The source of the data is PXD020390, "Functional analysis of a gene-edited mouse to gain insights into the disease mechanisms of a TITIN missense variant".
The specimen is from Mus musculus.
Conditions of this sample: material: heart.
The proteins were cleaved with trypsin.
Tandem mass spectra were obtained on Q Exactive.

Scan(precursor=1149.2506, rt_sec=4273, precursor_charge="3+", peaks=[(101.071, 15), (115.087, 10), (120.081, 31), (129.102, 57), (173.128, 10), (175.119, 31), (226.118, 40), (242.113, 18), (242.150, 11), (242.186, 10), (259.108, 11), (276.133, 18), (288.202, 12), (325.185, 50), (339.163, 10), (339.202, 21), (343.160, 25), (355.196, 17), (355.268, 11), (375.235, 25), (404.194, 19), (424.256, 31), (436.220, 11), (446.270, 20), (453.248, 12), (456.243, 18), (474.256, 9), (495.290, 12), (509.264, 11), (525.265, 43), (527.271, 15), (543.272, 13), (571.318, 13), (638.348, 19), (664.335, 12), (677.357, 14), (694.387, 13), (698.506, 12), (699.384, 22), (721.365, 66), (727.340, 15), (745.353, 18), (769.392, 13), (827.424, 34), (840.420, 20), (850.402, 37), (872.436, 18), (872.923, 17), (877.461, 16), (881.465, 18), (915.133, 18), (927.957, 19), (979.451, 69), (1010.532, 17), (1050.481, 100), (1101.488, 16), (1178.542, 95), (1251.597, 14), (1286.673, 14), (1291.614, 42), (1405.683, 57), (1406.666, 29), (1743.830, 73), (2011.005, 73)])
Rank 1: TSATLSIMAPQVVFQQPLQNLQAEEGSMASLR
Probability correct: 90%
Other candidates: none
Calculated mass: 3444.7381 Da; Precursor error: -2.4 ppm; Backbone bonds with an ion: 14 of 31; Source protein: Obscurin (Obscn, A2AAJ9); Location: 4824-4855; Taxon: Mus musculus; Order not fixed by the main ion series: T1-L5, S6-Q16, P17-Q19, S27-M28
Peak identities:
1050.481  y10
1178.542  y11
979.451  y9
721.365  y7
1405.683  y13
325.185  internal-PQV
1291.614  y12
226.118  internal-PQ
850.402  y8
175.119  y1
120.081  imm F
424.256  internal-PQVV
375.235  y3
343.160  b4-H2O
699.384  internal-PQVVFQ
339.202  internal-QPL
446.270  y4
404.194  internal-FQQ
927.957  y17-NH3++
872.436  y16++
276.133  internal-FQ
242.113  b3-H2O
456.243  b5-H2O
101.071  imm Q
571.318  internal-PQVVF
694.387  internal-PLQNLQ
543.272  b6-H2O
288.202  y2
664.335  y6
242.150  internal-LQ
474.256  b5